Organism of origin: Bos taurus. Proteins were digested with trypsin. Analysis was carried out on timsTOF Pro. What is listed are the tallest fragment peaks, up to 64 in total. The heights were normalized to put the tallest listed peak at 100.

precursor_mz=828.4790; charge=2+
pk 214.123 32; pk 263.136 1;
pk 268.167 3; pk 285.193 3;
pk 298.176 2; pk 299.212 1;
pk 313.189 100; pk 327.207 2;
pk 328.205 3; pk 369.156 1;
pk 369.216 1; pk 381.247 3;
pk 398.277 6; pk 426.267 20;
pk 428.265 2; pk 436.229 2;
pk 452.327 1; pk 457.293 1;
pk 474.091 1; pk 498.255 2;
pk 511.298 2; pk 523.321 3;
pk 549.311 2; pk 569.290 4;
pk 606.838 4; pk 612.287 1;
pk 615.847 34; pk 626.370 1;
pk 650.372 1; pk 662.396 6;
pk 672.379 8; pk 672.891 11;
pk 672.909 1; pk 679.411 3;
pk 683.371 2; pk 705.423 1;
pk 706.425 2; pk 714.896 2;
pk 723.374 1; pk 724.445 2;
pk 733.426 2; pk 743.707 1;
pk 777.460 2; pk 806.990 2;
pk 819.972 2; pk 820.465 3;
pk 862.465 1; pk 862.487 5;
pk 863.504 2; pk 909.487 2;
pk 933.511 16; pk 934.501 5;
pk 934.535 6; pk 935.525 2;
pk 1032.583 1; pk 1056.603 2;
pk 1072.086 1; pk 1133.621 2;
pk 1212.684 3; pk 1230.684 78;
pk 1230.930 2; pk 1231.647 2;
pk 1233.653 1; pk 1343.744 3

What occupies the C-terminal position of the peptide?
Arginine, i.e. R.

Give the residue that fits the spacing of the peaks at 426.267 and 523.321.
The gap equals 97.054 and corresponds to proline (P), which has a residue mass of 97.053.

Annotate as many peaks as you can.
b2 214.123
a3 285.193
int(PTV) 298.176
b3 313.189
a4 398.277
b4 426.267
y3 436.229
int(PTVAE) 498.255
b5 523.321
y4 549.311
int(PTVAEA) 569.290
y11-18(2+) 606.838
y11(2+) 615.847
y5 662.396
y12(2+) 672.379
b7-18 705.423
b7-17 706.425
y6 733.426
b8-17 777.460
prec-17(2+) 819.972
y7 862.487
y8 933.511
y9 1032.583
y10 1133.621
y11-18 1212.684
y11 1230.684
y12 1343.744

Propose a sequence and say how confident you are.
VNVIPTVAEAIINFR
Confidence in the match: confident

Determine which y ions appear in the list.
y3, y4, y5, y6, y7, y8, y9, y10, y11 and y12.

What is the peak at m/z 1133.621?
Ion: y10. m/z: 1133.621. Corresponds to the last 10 residues (TVAEAIINFR), charge 1+.